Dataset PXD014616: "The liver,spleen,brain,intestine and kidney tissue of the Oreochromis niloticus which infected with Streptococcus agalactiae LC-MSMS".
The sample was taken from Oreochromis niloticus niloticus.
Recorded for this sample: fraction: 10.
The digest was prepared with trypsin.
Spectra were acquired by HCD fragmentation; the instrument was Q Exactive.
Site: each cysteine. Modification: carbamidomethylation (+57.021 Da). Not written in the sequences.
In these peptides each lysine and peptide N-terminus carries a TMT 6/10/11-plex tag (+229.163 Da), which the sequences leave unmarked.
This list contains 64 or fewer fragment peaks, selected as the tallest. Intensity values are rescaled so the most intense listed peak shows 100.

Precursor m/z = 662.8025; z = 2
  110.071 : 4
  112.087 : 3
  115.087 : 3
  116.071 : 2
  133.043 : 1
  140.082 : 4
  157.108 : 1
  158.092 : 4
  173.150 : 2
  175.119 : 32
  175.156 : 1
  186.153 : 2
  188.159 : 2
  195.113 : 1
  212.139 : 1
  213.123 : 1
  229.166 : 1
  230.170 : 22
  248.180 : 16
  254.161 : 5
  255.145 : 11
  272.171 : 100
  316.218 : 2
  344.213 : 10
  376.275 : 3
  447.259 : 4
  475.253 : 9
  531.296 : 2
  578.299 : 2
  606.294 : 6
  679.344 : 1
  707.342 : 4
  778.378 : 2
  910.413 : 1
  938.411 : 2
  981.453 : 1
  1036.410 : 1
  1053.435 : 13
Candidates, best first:
#1 NMMTACDPR	high
Explained intensity: 83% | Protein match: Tubulin beta chain (tubb1, I3K020) | Measured neutral mass: 1323.590 Da
Peak labels:
y2	272.171
y1	175.119
tag ion	230.170
b7	1053.435
y2-NH3	255.145
b1	344.213
b2	475.253
b3	606.294
y2-H2O	254.161
y1-NH3	158.092
b4	707.342
a2	447.259
imm. R-NH3	112.087
a1	316.218
b5	778.378
a3	578.299
b6	938.411
y1-H2O	157.108
imm. C(cam)	133.043
b7-NH3	1036.410
a6	910.413
a4	679.344